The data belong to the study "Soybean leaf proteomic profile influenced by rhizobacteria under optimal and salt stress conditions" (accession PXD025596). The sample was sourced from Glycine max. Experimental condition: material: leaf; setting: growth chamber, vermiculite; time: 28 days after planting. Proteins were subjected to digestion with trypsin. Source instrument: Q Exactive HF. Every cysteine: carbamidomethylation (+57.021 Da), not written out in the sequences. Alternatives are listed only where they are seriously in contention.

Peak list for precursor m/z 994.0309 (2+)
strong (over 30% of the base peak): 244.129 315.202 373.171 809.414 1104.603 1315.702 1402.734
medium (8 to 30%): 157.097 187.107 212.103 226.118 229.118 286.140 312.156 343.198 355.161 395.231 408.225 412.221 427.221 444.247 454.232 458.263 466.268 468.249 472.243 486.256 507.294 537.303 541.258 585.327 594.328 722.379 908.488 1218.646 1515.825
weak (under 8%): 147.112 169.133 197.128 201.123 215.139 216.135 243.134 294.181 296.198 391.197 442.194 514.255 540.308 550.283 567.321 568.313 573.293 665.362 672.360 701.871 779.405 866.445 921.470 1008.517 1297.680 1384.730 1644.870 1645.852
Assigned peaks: 147.112: y1, 157.097: int(GV), 169.133: int(PV-CO), 187.107: b2, 197.128: int(PV), 201.123: int(IS), 212.103: int(PN), 215.139: int(EI-CO), 216.135: a3, 226.118: b3-H2O, 229.118: int(VE), 243.134: int(EI), 244.129: b3, 286.140: int(GVE), 294.181: y2, 296.198: int(PVV), 315.202: a4, 343.198: b4, 373.171: int(SGVE), 391.197: int(AATF), 395.231: y3, 408.225: int(PNPV), 412.221: int(ISPN), 427.221: int(EISP), 444.247: a5, 454.232: b5-H2O, 466.268: y4, 472.243: b5, 507.294: int(PNPVV), 537.303: y5, 567.321: b6-H2O, 568.313: int(PVVSGQ), 585.327: b6, 594.328: int(PNPVVS), 665.362: y6, 672.360: b7, 701.871: y14++, 722.379: y7, 809.414: y8, 908.488: y9, 1104.603: y11, 1218.646: y12, 1297.680: y13-H2O, 1315.702: y13, 1384.730: y14-H2O, 1402.734: y14, 1515.825: y15, 1644.870: y16
Leading candidate: VSGVEISPNPVVSGQAATFK
P(correct): 0.99
Modifications: none
Precursor mass error: +2.5 ppm
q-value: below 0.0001
Organism: Glycine max
Stretches of unproven order: V1-S2, P10-V11